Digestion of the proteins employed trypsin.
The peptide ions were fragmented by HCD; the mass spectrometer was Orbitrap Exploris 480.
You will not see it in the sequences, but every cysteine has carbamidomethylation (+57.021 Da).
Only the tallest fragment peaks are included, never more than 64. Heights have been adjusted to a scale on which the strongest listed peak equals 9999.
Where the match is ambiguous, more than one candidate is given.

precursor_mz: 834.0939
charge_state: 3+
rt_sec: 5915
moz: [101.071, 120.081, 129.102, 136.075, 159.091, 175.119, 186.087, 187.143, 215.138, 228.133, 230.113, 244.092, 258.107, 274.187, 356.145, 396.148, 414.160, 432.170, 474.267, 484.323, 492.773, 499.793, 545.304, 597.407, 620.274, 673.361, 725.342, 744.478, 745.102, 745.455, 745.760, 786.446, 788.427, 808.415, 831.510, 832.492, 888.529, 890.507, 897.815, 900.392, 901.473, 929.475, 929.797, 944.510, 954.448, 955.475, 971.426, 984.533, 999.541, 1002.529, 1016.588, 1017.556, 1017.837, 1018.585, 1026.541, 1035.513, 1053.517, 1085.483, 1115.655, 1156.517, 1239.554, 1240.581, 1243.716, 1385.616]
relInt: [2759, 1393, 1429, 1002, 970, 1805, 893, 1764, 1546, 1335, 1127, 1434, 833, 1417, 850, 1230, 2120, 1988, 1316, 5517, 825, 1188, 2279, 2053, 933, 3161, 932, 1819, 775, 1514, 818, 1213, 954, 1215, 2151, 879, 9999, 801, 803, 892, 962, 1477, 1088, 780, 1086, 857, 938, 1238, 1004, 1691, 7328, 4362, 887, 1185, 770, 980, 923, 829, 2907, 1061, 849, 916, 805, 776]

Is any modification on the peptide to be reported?
No, nothing to report.

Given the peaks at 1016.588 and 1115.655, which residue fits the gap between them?
The residue matching the gap of 99.067 is valine (V), residue mass 99.068.

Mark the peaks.
175.119 y1+, 274.187 y2+, 484.323 y4+, 597.407 y5+, 744.478 y6+, 831.510 y7+, 888.529 y8+, 1016.588 y9+, 1115.655 y10+, 1243.716 y11+, 244.092 b3+, 432.170 b5+, 900.392 b9+, 971.426 b10+, 1085.483 b11+, 1156.517 b12+, 1385.616 b14+, 499.793 y9-H2O++, 1026.541 y19-NH3++, 414.160 b5-H2O+, 1239.554 b13-H2O+, 101.071 a2+, 186.087 internal AN, 228.133 internal QV, 230.113 internal TQ, 356.145 internal PEE, 120.081 imm(F)

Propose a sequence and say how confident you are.
* AGDSTPEELANATQVQGSFLPIVR (prob. 99%)

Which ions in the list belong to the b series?
b3, b5, b9, b10, b11, b12 and b14.